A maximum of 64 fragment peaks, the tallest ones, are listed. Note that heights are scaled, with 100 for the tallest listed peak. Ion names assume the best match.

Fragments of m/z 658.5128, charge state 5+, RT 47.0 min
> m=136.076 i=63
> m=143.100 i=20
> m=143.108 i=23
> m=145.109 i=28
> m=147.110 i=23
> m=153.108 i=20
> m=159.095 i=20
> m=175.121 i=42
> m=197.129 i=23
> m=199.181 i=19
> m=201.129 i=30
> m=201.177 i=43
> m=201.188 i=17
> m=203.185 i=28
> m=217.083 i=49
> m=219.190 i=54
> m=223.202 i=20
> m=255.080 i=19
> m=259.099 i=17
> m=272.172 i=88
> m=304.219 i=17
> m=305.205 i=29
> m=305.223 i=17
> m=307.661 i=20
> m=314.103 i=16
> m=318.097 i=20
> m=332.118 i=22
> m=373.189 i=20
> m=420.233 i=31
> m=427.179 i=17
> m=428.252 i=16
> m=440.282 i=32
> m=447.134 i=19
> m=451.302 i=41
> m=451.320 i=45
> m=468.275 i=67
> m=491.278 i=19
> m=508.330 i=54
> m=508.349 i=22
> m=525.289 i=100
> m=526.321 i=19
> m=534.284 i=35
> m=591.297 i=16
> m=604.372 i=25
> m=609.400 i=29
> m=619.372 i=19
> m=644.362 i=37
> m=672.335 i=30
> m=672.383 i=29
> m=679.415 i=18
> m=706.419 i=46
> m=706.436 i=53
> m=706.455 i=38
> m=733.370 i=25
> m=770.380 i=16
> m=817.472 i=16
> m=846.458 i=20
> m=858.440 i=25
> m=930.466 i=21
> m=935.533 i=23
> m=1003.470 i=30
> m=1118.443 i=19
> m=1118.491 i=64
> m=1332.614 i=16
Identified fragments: imm(Y) 136.076, y3 2+ 305.205, int(DDS) 318.097, a1 440.282, int(SEDD) 447.134, y1 451.320, b1 468.275, y2 508.349, b2 525.289, y3 609.400, a3 644.362, b3 672.383, y4 706.436, y5-NH3 817.472, y6 935.533, b6 1003.470, b7 1118.491, b9 1332.614
Peptide call: (+304.21)-YGFSEDDITVLIDTDDSYTQPTGK(+304.21) (confidence 0.90)
Elemental formula: C131[13C]14H222N32[15N]2O52
Matched intensity: 36%
Bonds covered: 11 of 23
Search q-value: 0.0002

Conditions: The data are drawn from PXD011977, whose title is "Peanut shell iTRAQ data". Organism: Arachis hypogaea. Protease for the digest: trypsin. Data were collected on TripleTOF 5600.